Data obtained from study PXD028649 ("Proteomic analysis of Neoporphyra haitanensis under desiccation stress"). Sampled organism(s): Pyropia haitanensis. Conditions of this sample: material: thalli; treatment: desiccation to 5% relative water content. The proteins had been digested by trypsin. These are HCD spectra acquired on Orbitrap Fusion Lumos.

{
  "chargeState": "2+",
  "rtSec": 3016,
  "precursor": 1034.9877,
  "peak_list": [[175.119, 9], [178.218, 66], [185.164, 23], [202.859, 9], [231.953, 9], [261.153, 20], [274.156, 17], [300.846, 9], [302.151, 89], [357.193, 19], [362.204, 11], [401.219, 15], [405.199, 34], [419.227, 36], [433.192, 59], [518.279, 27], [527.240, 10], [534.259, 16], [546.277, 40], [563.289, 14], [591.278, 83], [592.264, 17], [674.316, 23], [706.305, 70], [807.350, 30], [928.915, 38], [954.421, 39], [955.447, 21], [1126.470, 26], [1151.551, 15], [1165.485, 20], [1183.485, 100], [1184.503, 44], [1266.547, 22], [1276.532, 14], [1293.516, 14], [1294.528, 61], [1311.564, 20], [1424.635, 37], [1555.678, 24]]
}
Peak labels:
1183.485,y13
302.151,internal-PGF
591.278,y7
706.305,y8
1294.528,y14-NH3
433.192,internal-PGFM
546.277,internal-PGFML
954.421,y10
928.915,y19++
1424.635,y15
419.227,y5
807.350,y9
1126.470,y12
1555.678,y16
185.164,a2
1311.564,y14
261.153,y3
1165.485,y13-H2O
534.259,y6
401.219,y5-H2O
362.204,y4
Match: VIPGFMLQGGDFTN[Deamidated]GDGTGGK (98%)
Formula: C90H137N23O31S
Calculated mass: 2067.9572 Da
Precursor mass error: +1.8 ppm
Matched intensity: 69%
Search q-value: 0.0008
Protein: Uncharacterized protein (I4F81_003251, A0ACC3BRW9)
Stretches of unproven order: V1-I2, P3-F5, G10-D11, G19-K21